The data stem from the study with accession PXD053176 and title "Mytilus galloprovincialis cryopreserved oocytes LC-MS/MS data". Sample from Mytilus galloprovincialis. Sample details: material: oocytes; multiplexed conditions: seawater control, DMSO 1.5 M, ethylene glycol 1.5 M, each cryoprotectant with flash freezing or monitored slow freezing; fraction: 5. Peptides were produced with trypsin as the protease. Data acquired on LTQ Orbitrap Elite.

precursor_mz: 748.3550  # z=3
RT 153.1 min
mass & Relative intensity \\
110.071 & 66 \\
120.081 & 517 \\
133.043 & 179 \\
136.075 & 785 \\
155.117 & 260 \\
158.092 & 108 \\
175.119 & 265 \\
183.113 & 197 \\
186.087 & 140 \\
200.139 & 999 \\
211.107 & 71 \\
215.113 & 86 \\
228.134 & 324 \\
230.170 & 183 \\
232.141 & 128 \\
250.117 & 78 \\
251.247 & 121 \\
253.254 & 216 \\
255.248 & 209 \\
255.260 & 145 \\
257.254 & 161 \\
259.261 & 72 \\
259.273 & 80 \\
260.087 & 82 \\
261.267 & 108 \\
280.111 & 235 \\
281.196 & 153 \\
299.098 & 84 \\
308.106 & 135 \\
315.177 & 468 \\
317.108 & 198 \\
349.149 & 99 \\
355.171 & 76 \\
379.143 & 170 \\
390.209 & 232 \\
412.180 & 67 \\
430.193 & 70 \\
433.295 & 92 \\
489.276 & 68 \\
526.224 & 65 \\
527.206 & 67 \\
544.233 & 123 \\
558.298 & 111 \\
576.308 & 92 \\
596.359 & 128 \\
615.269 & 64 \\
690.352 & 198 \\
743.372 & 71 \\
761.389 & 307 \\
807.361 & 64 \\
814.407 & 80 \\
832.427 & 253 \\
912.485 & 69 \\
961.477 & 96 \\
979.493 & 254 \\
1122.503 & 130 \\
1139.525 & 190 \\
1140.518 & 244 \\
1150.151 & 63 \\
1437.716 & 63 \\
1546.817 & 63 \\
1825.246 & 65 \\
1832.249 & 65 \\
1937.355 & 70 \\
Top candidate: NIGSGDIANYVC[Carbamidomethyl]FAANSVGTGR
Confidence in the match: 99%
Also possible: none found
PTMs: carbamidomethylation on C12
Precursor mass error: -0.2 ppm
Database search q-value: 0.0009
Protein match: Hemicentin (MGAL_10B047027, A0A8B6FU41)
Position in protein: 2017-2038
Interpreted peaks:
200.139  a2
136.075  Y immonium
120.081  F immonium
315.177  y3-H2O
228.134  b2
761.389  y8
175.119  y1
979.493  y10
832.427  y9
1140.518  y11 isotope
280.111  internal-C[Carbamidomethyl]F-CO
390.209  y4
690.352  y7
317.108  internal-GSGD
1139.525  y11
133.043  C(cam) immonium
379.143  internal-C[Carbamidomethyl]FA
186.087  internal-AN
308.106  internal-C[Carbamidomethyl]F
1122.503  y11-NH3
232.141  y2
544.233  b6
558.298  y6-H2O
158.092  y1-NH3
349.149  internal-ANY
961.477  y10-H2O
576.308  y6
215.113  y2-NH3
260.087  internal-SGD
814.407  y9-H2O
743.372  y8-H2O
211.107  b2-NH3
489.276  y5
527.206  b6-NH3
412.180  b5-NH3
526.224  b6-H2O